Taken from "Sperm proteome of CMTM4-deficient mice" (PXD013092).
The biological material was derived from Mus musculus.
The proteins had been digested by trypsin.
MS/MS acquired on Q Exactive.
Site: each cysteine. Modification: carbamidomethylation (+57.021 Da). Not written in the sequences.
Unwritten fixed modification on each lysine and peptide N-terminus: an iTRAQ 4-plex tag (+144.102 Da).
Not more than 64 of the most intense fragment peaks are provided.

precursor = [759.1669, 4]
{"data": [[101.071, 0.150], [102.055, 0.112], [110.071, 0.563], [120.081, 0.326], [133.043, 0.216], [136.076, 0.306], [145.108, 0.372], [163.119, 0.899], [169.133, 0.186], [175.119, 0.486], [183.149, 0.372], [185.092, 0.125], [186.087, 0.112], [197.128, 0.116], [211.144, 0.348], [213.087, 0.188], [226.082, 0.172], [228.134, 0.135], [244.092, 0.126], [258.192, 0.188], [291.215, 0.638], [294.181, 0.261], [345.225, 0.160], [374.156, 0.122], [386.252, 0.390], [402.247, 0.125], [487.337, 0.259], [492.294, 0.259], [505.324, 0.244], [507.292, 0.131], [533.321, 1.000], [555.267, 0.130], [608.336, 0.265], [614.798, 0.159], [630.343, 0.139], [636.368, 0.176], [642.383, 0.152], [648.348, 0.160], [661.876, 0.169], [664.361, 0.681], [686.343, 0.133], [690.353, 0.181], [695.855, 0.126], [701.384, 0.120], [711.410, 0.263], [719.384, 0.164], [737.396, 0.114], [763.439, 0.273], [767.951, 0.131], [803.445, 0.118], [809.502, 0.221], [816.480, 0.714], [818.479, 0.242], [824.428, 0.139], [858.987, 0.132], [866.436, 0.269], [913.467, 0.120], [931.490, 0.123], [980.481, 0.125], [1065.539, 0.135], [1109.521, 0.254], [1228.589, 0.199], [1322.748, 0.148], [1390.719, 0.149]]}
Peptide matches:
- SLFSSAENEPPVPLVGNWRPPQPVK - 0.99
Mods: only the fixed ones; Calculated mass: 3032.6327 Da; Precursor mass error: +1.9 ppm; Bonds covered: 14 of 24; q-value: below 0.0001; Organism: Mus musculus; Order not fixed by the main ion series: S4-A6, P10-V12, G16-R19, P20-Q22, P23-V24
Peaks accounted for:
y1	291.215
y3	487.337
y6	809.502
y10	1322.748
y10(2+)	661.876
y11(2+)	711.410
y12(2+)	767.951
y13(2+)	816.480
y16(3+)	642.383
y24(4+)	701.384
b2	345.225
b3	492.294
b6	737.396
b7	866.436
b8	980.481
b9	1109.521
b5-H2O	648.348
b6-H2O	719.384
int PPV	294.181
Q immonium	101.071
E immonium	102.055
F immonium	120.081
tag ion	145.108